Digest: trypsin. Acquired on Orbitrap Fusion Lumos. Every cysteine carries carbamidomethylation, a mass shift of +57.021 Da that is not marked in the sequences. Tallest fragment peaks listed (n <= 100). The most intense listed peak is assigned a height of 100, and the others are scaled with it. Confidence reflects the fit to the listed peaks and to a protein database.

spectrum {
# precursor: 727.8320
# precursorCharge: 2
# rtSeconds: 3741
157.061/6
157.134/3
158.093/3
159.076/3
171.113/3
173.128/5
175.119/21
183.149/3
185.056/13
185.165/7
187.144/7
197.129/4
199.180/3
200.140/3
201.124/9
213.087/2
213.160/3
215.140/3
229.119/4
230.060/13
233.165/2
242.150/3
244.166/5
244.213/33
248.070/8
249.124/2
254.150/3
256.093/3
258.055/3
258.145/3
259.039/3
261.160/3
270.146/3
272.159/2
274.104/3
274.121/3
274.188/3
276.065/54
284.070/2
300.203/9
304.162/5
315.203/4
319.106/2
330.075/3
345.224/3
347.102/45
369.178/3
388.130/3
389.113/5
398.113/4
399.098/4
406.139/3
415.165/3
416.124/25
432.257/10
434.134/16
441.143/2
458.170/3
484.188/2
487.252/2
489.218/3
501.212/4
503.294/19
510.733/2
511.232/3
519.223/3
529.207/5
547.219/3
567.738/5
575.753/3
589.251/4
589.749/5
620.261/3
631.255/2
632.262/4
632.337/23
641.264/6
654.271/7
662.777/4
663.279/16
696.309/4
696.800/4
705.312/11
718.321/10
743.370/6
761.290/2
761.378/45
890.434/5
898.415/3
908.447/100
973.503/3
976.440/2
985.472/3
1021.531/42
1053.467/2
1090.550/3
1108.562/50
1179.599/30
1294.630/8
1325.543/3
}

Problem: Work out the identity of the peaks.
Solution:
ion	m/z
y1 +R	175.119
y2 +V	274.188
y3 +A	345.224
y4 +S	432.257
y5 +A	503.294
y6 +E	632.337
y7 +E	761.378
y8 +F	908.447
y9 +L	1021.531
y10 +S	1108.562
y11 +A	1179.599
y12 +D	1294.630
b2 +CD	276.065
b3 +A	347.102
b4 +S	434.134
b5 +L	547.219
y1-17	158.093
y7-18	743.370
y8-18	890.434
y10-18	1090.550
b2-18	258.055
b4-18	416.124
b5-18	529.207
a2	248.070
a3	319.106
a4	406.139
a5	519.223
int(AS)	159.076
int(AV)	171.113
int(SL-28)	173.128
int(SL)	201.124
int(LF-28)	233.165
int(ASL-18)	254.150
int(DAS-18)	256.093
int(SAV)	258.145
int(LF)	261.160
int(ASL)	272.159
int(DAS)	274.104

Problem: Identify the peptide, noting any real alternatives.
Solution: CDASLFEEASAVR
Estimated probability: 99%
Runners-up: none

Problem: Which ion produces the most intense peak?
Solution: Ion: y8. m/z: 908.447. Corresponds to the last 8 residues (FEEASAVR), charge 1+.

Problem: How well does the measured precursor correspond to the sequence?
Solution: The expected m/z is 727.8326, making the error -0.9 ppm.